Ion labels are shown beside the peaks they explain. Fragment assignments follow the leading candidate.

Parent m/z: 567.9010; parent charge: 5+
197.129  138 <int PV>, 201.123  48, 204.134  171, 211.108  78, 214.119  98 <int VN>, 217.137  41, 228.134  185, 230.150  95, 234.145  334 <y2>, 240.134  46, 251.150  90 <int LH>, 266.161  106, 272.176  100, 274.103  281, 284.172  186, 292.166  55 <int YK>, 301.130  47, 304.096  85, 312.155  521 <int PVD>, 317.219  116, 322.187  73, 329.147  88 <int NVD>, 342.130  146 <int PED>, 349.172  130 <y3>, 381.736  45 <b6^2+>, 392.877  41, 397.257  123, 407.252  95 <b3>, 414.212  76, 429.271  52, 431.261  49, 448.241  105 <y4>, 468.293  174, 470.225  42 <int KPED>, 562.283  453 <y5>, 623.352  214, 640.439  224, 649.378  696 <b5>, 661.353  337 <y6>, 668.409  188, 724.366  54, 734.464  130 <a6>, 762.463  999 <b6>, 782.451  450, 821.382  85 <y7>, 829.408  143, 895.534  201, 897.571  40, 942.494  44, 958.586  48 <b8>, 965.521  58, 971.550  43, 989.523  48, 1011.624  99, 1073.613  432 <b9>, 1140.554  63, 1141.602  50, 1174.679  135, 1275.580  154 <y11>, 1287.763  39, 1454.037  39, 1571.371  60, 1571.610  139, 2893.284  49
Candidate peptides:
1) RLHLEIPVDPVYKPEDLC[Carbamidomethyl]VNVDSK (0.99)
Modifications: carbamidomethylation on C18
Formula: C126H203N33O39S
Share of listed intensity explained: 53%
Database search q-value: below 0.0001
Source protein: Major egg antigen (A0A5K4F2D7)
Location: 273-296
Species: Schistosoma mansoni

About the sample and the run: Taxon: Schistosoma mansoni. Sample details: material: esophageal fragment; time: adult, 45 days after mouse infection. Cleavage enzyme: trypsin.